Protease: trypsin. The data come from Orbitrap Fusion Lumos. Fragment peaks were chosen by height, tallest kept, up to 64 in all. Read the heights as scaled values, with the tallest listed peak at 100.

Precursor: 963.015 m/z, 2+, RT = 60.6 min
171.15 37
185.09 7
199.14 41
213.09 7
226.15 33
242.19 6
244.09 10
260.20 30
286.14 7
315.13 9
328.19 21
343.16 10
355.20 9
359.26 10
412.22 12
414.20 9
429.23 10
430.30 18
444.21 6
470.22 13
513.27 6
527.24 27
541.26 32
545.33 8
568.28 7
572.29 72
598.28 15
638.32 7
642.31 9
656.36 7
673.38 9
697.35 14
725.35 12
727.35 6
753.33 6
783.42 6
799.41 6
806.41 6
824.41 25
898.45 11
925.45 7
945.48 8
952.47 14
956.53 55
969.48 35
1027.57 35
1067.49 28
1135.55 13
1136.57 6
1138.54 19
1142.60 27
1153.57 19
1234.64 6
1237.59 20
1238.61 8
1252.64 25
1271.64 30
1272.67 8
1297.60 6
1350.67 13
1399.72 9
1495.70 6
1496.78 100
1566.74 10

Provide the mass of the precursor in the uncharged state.
1924.015 Da, found by subtracting 1.00728 from the m/z and multiplying the difference by 2.

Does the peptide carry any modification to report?
No.

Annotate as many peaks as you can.
260.20 is y2, 359.26 is y3, 430.30 is y4, 545.33 is y5, 673.38 is y6, 956.53 is y9, 1027.57 is y10, 1142.60 is y11, 1271.64 is y12, 1399.72 is y13, 1496.78 is y14, 799.41 is y15 2+, 199.14 is b2, 328.19 is b3, 429.23 is b4, 783.42 is b7, 898.45 is b8, 969.48 is b9, 1153.57 is b11, 1252.64 is b12, 1495.70 is b14, 1566.74 is b15, 242.19 is y2-H2O, 656.36 is y6-NH3, 952.47 is b9-NH3, 1135.55 is b11-H2O, 568.28 is b11-H2O 2+, 1234.64 is b12-H2O, 824.41 is b16-H2O 2+, 171.15 is a2, 185.09 is int(PS), 226.15 is int(PK), 244.09 is int(QD), 286.14 is int(DAV), 315.13 is int(QDA), 343.16 is int(VQD), 355.20 is int(PKE), 412.22 is int(PSVQ), 414.20 is int(VQDA), 444.21 is int(KEDA), 470.22 is int(PKED), 527.24 is int(PSVQD), 541.26 is int(PKEDA), 598.28 is int(PSVQDA), 638.32 is int(PKEDAP)

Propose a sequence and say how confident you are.
VVETPKEDAPSVQDAVLK 99%